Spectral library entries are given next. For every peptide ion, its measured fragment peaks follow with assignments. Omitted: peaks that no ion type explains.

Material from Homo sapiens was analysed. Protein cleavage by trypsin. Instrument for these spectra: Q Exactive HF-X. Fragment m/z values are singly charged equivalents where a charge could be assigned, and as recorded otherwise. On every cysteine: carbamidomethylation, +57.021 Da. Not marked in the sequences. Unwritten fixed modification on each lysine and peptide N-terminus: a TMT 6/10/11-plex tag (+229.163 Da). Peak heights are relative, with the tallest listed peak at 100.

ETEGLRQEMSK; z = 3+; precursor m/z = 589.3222
101.071	2	imm. Q
102.055	1	imm. E
104.053	1	imm. M
112.087	1	imm. R-NH3
230.170	21	tag ion
331.218	3	a(1)
359.214	4	b(1)
376.276	7	y(1)
460.260	2	b(2)
463.308	6	y(2)
495.767	1	y(6)-NH3++
594.347	8	y(3)
646.325	8	b(4)
723.392	4	y(4)
731.415	2	a(5)
759.409	4	b(5)
834.425	2	y(5)-NH3
851.451	4	y(5)
898.483	4	b(6)-NH3
915.510	4	b(6)
1144.617	3	a(8)
1172.613	4	b(8)
1407.752	4	y(10)
1765.956	100	p
Conf.: 99%

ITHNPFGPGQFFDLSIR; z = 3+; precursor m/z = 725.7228
110.071	21	imm. H
120.081	40	imm. F
155.082	5	GP internal
175.119	12	y(1)
230.171	39	tag ion
283.140	9	PGQ internal
302.150	4	PFG internal
315.260	10	a(1)
343.255	25	b(1)
375.236	5	y(3)
426.291	4	b(2)-H2O
444.302	24	b(2)
488.320	28	y(4)
553.367	33	a(3)
563.351	5	b(3)-H2O
581.362	59	b(3)
603.348	6	y(5)
667.410	13	a(4)
695.405	100	b(4)
750.415	8	y(6)
792.457	15	b(5)
897.484	12	y(7)
922.500	6	b(6)-NH3
996.549	4	b(7)
1082.566	11	y(9)
1179.618	15	y(10)
1219.615	4	y(11)-NH3
1236.639	24	y(11)
1383.707	4	y(12)
1480.762	4	y(13)
Conf.: 99%

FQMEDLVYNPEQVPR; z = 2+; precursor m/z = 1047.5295
112.087	3	imm. R-NH3
136.076	8	imm. Y
175.119	10	y(1)
199.108	3	PE-CO internal
212.103	3	NP internal
227.103	9	PE internal
230.170	72	tag ion
255.145	26	y(2)-NH3
272.172	35	y(2)
278.113	4	YN internal
341.145	3	NPE internal
349.243	21	a(1)
354.213	3	y(3)-NH3
355.161	25	PEQ internal
371.240	7	y(3)
377.238	38	b(1)
454.229	8	PEQV internal
469.204	4	NPEQ internal
477.302	9	a(2)
481.288	3	y(4)-H2O
499.298	20	y(4)
505.297	32	b(2)
608.343	5	a(3)
636.338	10	b(3)
725.394	19	y(6)
737.385	4	a(4)
765.381	10	b(4)
822.411	6	y(7)-NH3
839.437	8	y(7)
880.408	51	b(5)
993.492	29	b(6)
1002.501	15	y(8)
1064.564	3	a(7)
1092.560	31	b(7)
1101.569	9	y(9)
1214.653	32	y(10)
1255.623	12	b(8)
1329.680	11	y(11)
1369.665	15	b(9)
1458.721	9	y(12)
1578.736	3	b(11)-NH3
1589.764	12	y(13)
1595.760	3	b(11)
1700.801	6	y(14)-NH3
1717.822	8	y(14)
2094.054	100	p
Conf.: 99%

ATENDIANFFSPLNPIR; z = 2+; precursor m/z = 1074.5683
120.081	14	imm. F
158.092	4	y(1)-NH3
175.119	27	y(1)
183.149	10	PL-CO internal
211.144	10	PL internal
230.170	83	tag ion
273.212	19	a(1)
301.207	32	b(1)
325.187	14	PLN internal
368.229	19	y(3)-NH3
374.260	5	a(2)
385.256	18	y(3)
402.255	14	b(2)
482.272	12	y(4)-NH3
499.298	6	y(4)
503.304	8	a(3)
531.298	16	b(3)
645.341	8	b(4)
692.410	6	y(6)-NH3
709.436	14	y(6)
760.368	62	b(5)
796.468	9	y(7)
873.451	18	b(6)
943.537	6	y(8)
944.484	13	b(7)
1058.530	17	b(8)
1090.605	6	y(9)
1204.651	4	y(10)
1205.599	5	b(9)
1275.684	19	y(11)
1352.669	6	b(10)
1388.769	29	y(12)
1421.688	4	b(11)-H2O
1439.699	6	b(11)
1503.796	6	y(13)
1617.840	11	y(14)
1746.878	5	y(15)
1847.932	10	y(16)
2148.127	100	p
Conf.: 99%